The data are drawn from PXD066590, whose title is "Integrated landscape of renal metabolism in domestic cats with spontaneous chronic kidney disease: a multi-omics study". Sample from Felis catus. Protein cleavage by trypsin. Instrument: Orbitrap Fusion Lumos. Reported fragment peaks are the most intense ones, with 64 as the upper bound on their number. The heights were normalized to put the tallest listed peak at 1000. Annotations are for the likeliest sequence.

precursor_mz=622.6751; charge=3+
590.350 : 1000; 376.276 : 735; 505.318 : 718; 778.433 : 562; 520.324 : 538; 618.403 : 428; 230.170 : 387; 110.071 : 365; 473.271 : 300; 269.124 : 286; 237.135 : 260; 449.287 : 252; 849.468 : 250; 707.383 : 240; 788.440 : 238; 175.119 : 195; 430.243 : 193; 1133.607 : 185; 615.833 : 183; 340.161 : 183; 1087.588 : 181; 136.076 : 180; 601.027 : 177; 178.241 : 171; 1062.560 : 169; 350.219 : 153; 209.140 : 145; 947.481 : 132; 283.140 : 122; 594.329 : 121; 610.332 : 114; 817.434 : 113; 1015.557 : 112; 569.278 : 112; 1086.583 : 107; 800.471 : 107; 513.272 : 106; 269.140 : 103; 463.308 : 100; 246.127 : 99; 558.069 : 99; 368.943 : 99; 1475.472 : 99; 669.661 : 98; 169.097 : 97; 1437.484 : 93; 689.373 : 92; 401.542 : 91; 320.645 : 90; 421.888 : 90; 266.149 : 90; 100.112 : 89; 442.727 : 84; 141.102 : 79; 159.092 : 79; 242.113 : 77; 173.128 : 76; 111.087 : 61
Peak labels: 376.276 [y1 +K(tmt)] | 505.318 [y2 +E] | 618.403 [y3 +L] | 778.433 [y4 +C(cam)] | 849.468 [y5 +A] | 237.135 [b2 +HV] | 350.219 [b3 +L] | 449.287 [b4 +V] | 520.324 [b5 +A] | 788.440 [b8 +PGN] | 430.243 [b9^2+ +A] | 209.140 [a2] | 141.102 [int AP-CO] | 169.097 [int AP] | 269.124 [int PGN] | 340.161 [int APGN] | 110.071 [imm. H] | 230.170 [tag ion]
Rank 1: HVLVAPGNAGTAC(cam)LEK(tmt)
Certainty: very strong, 99%
Modifications: carbamidomethylation on C13 and a TMT 6/10/11-plex tag on K16
Calculated monoisotopic mass: 1865.0032 Da
Mass error: +0.1 ppm
Explained intensity: 50%
Bonds covered: 11 of 15
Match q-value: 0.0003
From protein: Trifunctional purine biosynthetic protein adenosine-3 (GART, A0ABI7YY15)
Precursor neutral mass: 1865.003 Da
Residues whose order the peaks leave open: H1-V2, P6-N8, G10-T11